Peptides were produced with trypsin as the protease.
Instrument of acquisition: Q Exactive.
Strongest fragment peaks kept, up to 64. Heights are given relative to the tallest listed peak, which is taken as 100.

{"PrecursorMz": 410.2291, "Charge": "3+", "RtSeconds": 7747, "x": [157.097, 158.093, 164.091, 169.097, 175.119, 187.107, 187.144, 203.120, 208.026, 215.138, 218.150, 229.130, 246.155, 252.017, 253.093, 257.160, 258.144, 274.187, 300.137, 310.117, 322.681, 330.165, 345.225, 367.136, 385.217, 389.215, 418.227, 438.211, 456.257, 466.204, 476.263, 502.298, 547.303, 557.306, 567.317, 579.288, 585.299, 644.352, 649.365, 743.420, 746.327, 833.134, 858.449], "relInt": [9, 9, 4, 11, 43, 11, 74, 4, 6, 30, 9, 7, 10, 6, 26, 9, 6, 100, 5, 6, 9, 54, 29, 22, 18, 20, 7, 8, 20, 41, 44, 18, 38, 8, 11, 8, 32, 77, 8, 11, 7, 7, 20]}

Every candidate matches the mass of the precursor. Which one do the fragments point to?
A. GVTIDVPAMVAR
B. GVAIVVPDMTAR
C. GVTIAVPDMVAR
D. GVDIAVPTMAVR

The peptide is GVTIDVPAMVAR (A).

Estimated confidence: 0.99
Fragment matches:
175.119 y1
246.155 y2
345.225 y3
476.263 y4
547.303 y5
644.352 y6
322.681 y6(2+)
743.420 y7
858.449 y8
157.097 b2
258.144 b3
158.093 y1-NH3
229.130 y2-NH3
567.317 b6-H2O
300.137 PAM internal
330.165 TID internal